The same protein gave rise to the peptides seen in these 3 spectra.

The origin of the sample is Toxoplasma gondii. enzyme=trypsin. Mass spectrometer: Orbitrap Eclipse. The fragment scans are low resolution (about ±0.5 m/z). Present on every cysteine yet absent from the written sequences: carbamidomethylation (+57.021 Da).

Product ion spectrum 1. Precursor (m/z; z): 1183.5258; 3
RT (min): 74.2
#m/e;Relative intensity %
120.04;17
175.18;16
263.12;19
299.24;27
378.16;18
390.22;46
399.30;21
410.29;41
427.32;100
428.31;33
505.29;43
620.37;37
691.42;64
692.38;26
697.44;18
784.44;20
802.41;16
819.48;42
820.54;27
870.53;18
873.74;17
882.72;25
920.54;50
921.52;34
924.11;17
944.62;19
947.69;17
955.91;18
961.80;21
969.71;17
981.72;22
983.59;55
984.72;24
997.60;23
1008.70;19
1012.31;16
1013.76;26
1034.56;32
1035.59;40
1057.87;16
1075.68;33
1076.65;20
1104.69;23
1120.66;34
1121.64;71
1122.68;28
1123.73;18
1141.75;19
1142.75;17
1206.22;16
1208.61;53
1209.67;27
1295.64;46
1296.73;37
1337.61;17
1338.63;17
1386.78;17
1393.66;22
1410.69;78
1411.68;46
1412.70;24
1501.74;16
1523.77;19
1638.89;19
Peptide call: KQGIPGSDSLGTSSADFDFDIDSSSNTQADDSQR
Conf.: very strong
Fragment ions: 120.04 is immonium F; 175.18 is y1; 390.22 is y3; 410.29 is y7²⁺ or b4-NH3; 427.32 is b4; 428.31 is b4 iso1; 505.29 is y4; 620.37 is y5; 691.42 is y6; 692.38 is y6 iso1; 802.41 is y7-NH3; 819.48 is y7; 820.54 is y7 iso1; 870.53 is b9; 873.74 is b18-H2O²⁺; 882.72 is b18²⁺; 920.54 is y8; 921.52 is y8 iso1; 955.91 is b19²⁺; 983.59 is b10; 984.72 is b10 iso1; 1013.76 is b20²⁺; 1034.56 is y9; 1121.64 is y10; 1122.68 is y10 iso1; 1141.75 is b12; 1142.75 is b12 iso1; 1208.61 is y11; 1209.67 is y11 iso1; 1295.64 is y12; 1296.73 is y12 iso1; 1386.78 is b15; 1393.66 is y13-NH3; 1410.69 is y13; 1411.68 is y13 iso1; 1501.74 is b16; 1523.77 is y14; 1638.89 is y15

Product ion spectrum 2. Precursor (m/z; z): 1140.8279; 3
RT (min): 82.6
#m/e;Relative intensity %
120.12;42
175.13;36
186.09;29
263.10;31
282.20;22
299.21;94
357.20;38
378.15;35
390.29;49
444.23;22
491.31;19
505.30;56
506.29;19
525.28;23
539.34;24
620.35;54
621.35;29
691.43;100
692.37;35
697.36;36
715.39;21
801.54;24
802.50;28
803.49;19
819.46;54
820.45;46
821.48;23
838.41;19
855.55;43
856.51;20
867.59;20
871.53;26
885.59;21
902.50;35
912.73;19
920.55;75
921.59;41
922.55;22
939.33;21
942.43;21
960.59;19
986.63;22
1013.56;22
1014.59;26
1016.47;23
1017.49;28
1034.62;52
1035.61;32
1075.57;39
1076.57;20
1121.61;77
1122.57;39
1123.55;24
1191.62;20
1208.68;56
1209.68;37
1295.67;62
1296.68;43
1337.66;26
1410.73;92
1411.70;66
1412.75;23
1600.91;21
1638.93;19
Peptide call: QGIPGSDSLGTSSADFDFDIDSSSNTQADDSQR
Conf.: very strong
Fragment ions: 120.12 is immonium F; 175.13 is y1; 186.09 is b2; 282.20 is b3-NH3; 299.21 is b3; 390.29 is y3; 505.30 is y4; 506.29 is y4 iso1; 620.35 is y5; 621.35 is y5 iso1; 691.43 is y6; 692.37 is y6 iso1; 801.54 is y7-H2O; 802.50 is y7-NH3; 819.46 is y7; 855.55 is b9; 856.51 is b9 iso1; 902.50 is y8-H2O; 920.55 is y8; 921.59 is y8 iso1; 1013.56 is b11; 1017.49 is y9-NH3; 1034.62 is y9; 1035.61 is y9 iso1; 1121.61 is y10; 1122.57 is y10 iso1; 1191.62 is y11-NH3; 1208.68 is y11; 1209.68 is y11 iso1; 1295.67 is y12; 1296.68 is y12 iso1; 1410.73 is y13; 1411.70 is y13 iso1; 1638.93 is y15

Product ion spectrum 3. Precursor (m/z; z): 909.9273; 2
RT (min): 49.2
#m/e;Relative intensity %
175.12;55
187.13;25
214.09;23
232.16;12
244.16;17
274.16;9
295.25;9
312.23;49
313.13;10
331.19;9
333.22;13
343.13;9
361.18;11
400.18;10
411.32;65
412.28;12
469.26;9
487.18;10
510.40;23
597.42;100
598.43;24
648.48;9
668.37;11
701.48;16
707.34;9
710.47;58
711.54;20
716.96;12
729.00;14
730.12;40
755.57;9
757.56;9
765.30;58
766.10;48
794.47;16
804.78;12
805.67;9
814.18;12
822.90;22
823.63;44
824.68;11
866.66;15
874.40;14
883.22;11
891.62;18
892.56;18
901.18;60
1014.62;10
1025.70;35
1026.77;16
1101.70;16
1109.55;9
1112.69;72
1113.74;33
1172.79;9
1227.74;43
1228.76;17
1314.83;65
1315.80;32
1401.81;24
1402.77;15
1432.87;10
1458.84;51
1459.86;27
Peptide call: SSGEGSSDSDSLLSVVHR
Conf.: very strong
Fragment ions: 175.12 is b2 or y1; 214.09 is b3-H2O; 232.16 is b3; 295.25 is y2-NH3; 312.23 is y2; 333.22 is a4; 343.13 is b4-H2O; 361.18 is b4; 400.18 is b5-H2O; 411.32 is y3; 412.28 is y3 iso1; 487.18 is b6-H2O; 510.40 is y4; 597.42 is y5; 598.43 is y5 iso1; 701.48 is y13²⁺; 707.34 is b8; 710.47 is y6; 711.54 is y6 iso1; 730.12 is y14²⁺; 794.47 is y15²⁺ or b9; 822.90 is y16²⁺ or b17²⁺; 823.63 is y7; 824.68 is y7 iso1; 866.66 is y17²⁺; 892.56 is y8-H2O; 901.18 is p-H2O²⁺; 1025.70 is y9; 1026.77 is y9 iso1; 1109.55 is b12; 1112.69 is y10; 1113.74 is y10 iso1; 1227.74 is y11; 1228.76 is y11 iso1; 1314.83 is y12; 1315.80 is y12 iso1; 1401.81 is y13; 1402.77 is y13 iso1; 1458.84 is y14; 1459.86 is y14 iso1

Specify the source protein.
Perforin-like protein PLP1 (PLP1, S8F8Y9).

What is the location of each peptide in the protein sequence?
SSGEGSSDSDSLLSVVHR (236-253), KQGIPGSDSLGTSSADFDFDIDSSSNTQADDSQR (284-317), QGIPGSDSLGTSSADFDFDIDSSSNTQADDSQR (285-317).

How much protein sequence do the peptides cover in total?
52 of 1161 residues; coverage 4%.